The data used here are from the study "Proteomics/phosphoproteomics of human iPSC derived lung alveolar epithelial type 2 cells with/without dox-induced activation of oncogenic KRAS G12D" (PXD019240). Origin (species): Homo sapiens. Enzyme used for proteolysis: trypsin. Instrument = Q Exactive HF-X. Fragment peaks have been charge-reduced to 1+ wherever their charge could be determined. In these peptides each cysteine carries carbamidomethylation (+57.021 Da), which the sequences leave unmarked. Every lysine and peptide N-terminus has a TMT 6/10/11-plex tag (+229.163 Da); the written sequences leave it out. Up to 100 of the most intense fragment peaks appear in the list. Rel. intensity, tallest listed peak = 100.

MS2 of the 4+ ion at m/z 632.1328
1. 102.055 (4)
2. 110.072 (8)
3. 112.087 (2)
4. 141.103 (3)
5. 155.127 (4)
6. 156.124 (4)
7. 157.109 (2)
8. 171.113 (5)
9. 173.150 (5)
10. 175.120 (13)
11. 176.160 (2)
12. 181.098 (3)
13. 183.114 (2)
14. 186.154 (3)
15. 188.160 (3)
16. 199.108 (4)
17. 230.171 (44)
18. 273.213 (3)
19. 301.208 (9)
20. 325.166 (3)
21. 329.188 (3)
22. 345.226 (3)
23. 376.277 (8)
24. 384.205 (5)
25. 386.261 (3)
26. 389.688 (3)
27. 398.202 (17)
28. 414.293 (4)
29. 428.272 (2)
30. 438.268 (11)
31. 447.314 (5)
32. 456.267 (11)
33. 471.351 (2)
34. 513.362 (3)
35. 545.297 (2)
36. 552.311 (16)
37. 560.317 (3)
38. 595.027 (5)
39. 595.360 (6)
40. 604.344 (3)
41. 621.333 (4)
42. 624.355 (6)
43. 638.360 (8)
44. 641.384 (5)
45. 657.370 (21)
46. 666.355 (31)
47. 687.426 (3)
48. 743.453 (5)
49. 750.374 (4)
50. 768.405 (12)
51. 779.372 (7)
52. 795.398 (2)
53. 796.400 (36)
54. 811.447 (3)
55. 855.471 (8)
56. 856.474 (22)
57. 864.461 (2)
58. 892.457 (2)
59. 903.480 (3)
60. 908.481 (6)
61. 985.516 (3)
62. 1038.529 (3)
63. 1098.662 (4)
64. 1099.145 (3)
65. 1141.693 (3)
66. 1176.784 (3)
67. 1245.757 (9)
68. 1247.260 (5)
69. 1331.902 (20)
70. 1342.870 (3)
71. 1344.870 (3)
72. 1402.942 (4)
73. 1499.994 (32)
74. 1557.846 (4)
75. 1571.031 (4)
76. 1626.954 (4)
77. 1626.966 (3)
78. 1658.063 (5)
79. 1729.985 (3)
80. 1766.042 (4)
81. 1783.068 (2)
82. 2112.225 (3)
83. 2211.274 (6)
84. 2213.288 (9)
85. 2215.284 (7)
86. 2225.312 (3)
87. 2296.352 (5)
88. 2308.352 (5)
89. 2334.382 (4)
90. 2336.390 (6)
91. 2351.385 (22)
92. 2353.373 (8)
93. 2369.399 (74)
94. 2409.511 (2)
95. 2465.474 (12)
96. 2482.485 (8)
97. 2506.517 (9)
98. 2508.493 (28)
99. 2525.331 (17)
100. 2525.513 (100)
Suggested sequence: AIVTEPKTEKPERPSR 90%
Modified residues: only the fixed ones | Elemental formula: C103[13C]12H196N27[15N]3O32 | Theoretical neutral mass: 2524.4946 Da | Matched intensity: 27% | Species: Homo sapiens | Residues whose order the peaks leave open: T4-E5, P6-E9, K10-S15
Identified fragments: 102.055 -> imm E; 112.087 -> imm R-NH3; 157.109 -> y1-H2O; 175.120 -> y1; 230.171 -> cleaved tag; 273.213 -> a1; 301.208 -> b1; 414.293 -> b2; 513.362 -> b3; 595.027 -> y11+++; 595.360 -> y11+++ M+1; 743.453 -> b5; 1098.662 -> y7; 1766.042 -> y11-NH3; 1783.068 -> y11; 2112.225 -> y14; 2225.312 -> y15; 2334.382 -> b15-NH3; 2351.385 -> b15; 2525.513 -> prec